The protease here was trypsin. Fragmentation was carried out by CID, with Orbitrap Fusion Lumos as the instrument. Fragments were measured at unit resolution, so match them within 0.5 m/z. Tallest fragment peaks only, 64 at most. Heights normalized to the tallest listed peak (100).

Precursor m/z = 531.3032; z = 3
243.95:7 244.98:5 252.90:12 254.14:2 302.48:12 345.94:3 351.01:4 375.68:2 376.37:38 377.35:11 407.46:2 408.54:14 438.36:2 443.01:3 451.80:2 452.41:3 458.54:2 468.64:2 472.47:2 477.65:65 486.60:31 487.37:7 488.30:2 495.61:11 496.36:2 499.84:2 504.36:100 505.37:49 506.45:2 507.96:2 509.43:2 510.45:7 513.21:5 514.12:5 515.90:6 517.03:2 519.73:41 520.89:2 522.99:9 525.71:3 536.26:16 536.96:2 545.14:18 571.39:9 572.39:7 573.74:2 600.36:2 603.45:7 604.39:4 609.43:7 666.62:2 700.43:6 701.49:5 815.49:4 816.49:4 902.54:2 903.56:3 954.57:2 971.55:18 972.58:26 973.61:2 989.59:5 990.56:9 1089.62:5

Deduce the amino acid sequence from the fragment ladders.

The neutral mass of the precursor (m/z 531.3032, 3+) is 1590.888 Da.

y series, read from the C-terminus, beginning at water plus a proton (19.018):
y1 376.37: +357.35 = K(+229.16)
y2 504.36: +127.99 = Q
y3 603.45: +99.09 = V
Spacing between the final y ion and MH+: 988.45 = a gap, not read here

b series, read from the N-terminus, starting from a proton (1.007):
b? 571.39: +570.38 = a gap, not read here
b? 700.43: +129.04 = E
b? 815.49: +115.06 = D
b? 902.54: +87.05 = S
b? 989.59: +87.05 = S
Step from the last b ion to MH+ less water: 584.29 = a gap, not read here

Result: (570.38 Da)EDSSVQK[+229.1629], incomplete where a mass is shown.

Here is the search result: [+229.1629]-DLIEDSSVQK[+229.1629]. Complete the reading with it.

570.38 Da is [+229.1629]-DLI, whose residues add up to 570.358.
Its calculated mass is 1590.887 Da, and the precursor gives 1590.888.

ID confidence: very strong
Ions assigned:
y1 376.37
y2 504.36
y2(2+) 252.90
y3 603.45
y3(2+) 302.48
b3 571.39
b4 700.43
b5 815.49
b5(2+) 408.54
b6 902.54
b6(2+) 451.80
b7 989.59
b7(2+) 495.61
b8(2+) 545.14
b7-H2O 971.55
b7-H2O(2+) or y2-H2O 486.60
b8-H2O(2+) or b8-NH3(2+) 536.26
y1+i 377.35